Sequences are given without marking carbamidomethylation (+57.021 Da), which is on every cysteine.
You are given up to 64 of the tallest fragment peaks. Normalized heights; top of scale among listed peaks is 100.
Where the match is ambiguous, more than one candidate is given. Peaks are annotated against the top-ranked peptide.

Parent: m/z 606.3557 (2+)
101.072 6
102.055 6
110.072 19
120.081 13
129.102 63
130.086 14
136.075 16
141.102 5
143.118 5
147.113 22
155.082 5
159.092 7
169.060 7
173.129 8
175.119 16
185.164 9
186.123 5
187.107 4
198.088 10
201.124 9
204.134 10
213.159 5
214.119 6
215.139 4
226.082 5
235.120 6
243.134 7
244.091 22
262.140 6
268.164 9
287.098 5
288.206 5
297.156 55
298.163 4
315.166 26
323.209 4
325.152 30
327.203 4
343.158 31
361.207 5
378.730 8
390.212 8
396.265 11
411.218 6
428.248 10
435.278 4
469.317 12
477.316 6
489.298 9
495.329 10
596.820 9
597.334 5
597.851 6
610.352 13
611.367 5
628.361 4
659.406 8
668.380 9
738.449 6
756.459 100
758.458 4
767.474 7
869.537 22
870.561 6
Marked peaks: a(1) at 102.06 | y(1)-H2O at 129.10 | y(1)-NH3 at 130.09 | y(1) at 147.11 | b(2)-H2O at 169.06 | GGV internal at 214.12 | b(3)-H2O at 226.08 | b(3) at 244.09 | y(2) at 262.14 | LPG internal at 268.16 | a(4) at 315.17 | b(4)-H2O at 325.15 | GGVL internal at 327.20 | b(4) at 343.16 | y(3) at 361.21 | y(7)^2 at 378.73 | y(8)^2 at 435.28 | y(4) at 489.30 | PGIKV internal at 495.33 | parent-NH3^2 at 597.85 | PGIKVD internal at 610.35 | y(6) at 659.41 | y(7)-H2O at 738.45 | y(7) at 756.46 | y(8) at 869.54
Leading candidate: EGGVLPGIKVDK
Chance of being right: 99%
Runners-up: n/a
Mods: none
Bonds covered: 8 of 11
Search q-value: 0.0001
Observed mass: 1210.697 Da

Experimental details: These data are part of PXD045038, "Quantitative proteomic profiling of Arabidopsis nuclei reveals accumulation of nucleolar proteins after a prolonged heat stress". Sample species: Arabidopsis thaliana. Sample details: strain: Col-0; material: seedling nuclei; time: 15-day-old seedlings; medium: MS medium with 1% sucrose; extract: nuclear protein extract. For digestion, trypsin was used. Measured on Q Exactive Plus.